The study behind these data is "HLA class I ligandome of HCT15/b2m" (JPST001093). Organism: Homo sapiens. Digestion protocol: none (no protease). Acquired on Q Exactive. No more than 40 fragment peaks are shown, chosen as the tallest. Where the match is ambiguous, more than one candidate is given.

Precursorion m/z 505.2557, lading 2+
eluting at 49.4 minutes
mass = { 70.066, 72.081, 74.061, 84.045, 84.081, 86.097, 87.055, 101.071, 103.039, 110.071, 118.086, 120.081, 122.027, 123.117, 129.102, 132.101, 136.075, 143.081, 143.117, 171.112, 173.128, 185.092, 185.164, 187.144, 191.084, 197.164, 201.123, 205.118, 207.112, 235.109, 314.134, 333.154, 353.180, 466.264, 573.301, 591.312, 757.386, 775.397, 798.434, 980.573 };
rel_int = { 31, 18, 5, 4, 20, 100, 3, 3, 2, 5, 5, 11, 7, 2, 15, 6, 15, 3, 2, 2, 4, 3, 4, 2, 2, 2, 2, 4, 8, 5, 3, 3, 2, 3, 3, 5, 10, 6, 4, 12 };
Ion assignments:
122.027  y1+
235.109  y2+
591.312  b5+
775.397  b7+
573.301  b5-H2O+
757.386  b7-H2O+
173.128  internal SL-CO
185.092  internal SP
201.123  internal SL
70.066  immonium P
84.081  immonium K-NH3
86.097  immonium L/I
120.081  immonium F
Proposed peptide: KLFDSPSLC, probability 0.90
Elemental formula: C45H72N10O14S; Theoretical neutral mass: 1008.4950 Da; Intensity explained: 60%; Backbone bonds with an ion: 3 of 8; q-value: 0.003; From protein: M-phase inducer phosphatase 1 (CDC25A, P30304); Residues: 257-265; Taxon: Homo sapiens; Observed mass: 1008.497 Da; Order taken from the database: K1-S5, P6-S7